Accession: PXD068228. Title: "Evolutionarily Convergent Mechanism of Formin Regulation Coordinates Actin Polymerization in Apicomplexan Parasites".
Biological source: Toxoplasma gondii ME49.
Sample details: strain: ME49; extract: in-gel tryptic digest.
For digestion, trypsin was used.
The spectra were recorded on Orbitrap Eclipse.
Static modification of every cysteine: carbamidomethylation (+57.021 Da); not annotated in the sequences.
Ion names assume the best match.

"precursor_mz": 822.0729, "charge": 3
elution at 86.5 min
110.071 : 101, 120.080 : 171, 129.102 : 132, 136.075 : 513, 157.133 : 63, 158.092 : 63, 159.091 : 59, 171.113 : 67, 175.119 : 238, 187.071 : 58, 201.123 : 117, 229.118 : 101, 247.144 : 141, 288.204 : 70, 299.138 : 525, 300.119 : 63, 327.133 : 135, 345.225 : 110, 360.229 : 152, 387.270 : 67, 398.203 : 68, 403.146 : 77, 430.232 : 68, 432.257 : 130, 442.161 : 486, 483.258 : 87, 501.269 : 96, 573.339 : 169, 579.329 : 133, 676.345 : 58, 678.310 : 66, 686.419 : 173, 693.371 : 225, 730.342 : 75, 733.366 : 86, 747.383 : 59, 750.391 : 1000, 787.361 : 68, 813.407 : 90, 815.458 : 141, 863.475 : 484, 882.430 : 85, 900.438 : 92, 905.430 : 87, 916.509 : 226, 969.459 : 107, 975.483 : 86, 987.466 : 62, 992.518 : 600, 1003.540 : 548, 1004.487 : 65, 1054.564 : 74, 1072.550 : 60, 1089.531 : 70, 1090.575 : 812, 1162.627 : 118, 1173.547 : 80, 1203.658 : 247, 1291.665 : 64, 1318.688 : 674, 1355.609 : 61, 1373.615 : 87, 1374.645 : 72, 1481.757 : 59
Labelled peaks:
- y1, 175.12
- y2, 288.20
- y3, 345.23
- y4, 432.26
- y5, 579.33
- y6, 693.37
- y7, 750.39
- y8, 863.48
- y9, 992.52
- y11, 1162.63
- y12, 1291.67
- b2, 201.12
- b4, 430.23
- b5, 501.27
- b8, 730.34
- b9, 787.36
- b10, 900.44
- b11, 987.47
- b13, 1173.55
- b15, 1373.62
- y1-NH3, 158.09
- y6-NH3, 676.35
- y7-NH3, 733.37
- y9-NH3, 975.48
- b5-H2O, 483.26
- b10-H2O, 882.43
- b11-H2O, 969.46
- b15-H2O, 1355.61
- int GL, 171.11
- int GE, 187.07
- int VE, 229.12
- int SGEE, 403.15
- immonium F, 120.08
Sequence: LSQTAGGDGLSGEEAVELGNFSGLR [99%]
Calculated mass: 2463.1878 Da
Precursor error: +3.7 ppm
Explained intensity: 45%
Bonds covered: 19 of 24
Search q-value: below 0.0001
Protein: Uncharacterized protein (TGME49_264890, S8EZD2)
Organism: Toxoplasma gondii
Neutral mass: 2463.197 Da
Probably co-isolated: YYDLSSTEIGELVR, charge 2, m/z 822.91; its peaks: b2 327.13, y3 387.27, b3 442.16, y5 573.34, y6 686.42, y7 815.46, y8 916.51, y9 1003.54, y10 1090.58, y11 1203.66, y12 1318.69, y13 1481.76